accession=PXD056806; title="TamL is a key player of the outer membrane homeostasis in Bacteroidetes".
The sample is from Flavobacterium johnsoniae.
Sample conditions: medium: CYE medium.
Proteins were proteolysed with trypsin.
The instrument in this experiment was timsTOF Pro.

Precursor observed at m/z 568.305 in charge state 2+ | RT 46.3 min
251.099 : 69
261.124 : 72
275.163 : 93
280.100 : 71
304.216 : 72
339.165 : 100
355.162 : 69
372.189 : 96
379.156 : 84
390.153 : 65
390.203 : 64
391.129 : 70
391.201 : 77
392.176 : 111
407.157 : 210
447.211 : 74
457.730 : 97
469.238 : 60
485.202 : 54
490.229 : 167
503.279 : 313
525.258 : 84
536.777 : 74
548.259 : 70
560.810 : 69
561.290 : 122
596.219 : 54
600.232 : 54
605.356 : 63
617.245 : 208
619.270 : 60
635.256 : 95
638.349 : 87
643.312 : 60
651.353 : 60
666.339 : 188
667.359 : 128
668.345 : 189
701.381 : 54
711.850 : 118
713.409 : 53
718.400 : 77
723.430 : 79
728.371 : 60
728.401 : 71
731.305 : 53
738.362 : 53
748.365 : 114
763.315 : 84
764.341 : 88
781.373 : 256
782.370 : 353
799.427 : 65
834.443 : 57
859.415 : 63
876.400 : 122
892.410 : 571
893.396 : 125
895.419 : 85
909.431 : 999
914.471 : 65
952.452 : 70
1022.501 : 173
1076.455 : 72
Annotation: 390.203 = y3 +DQK, 503.279 = y4 +L, 666.339 = y5 +Y, 781.373 = y6 +D, 909.431 = y7 +Q, 1022.501 = y8 +I, 372.189 = y3-H2O, 764.341 = y6-NH3, 892.410 = y7-NH3, 728.401 = b6-H2O, 407.157 = int(QDY)
Likeliest peptide: LIQDYLDQK
Chance of being right: 99%
Modifications: none
Molecular formula: C51H82N12O17
Calculated mass: 1134.5921 Da
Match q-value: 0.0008
Protein: Putative cysteine ligase BshC (bshC, A5F9Z4)
Organism: Flavobacterium johnsoniae
Neutral mass: 1134.595 Da
Residues whose order the peaks leave open: D7-K9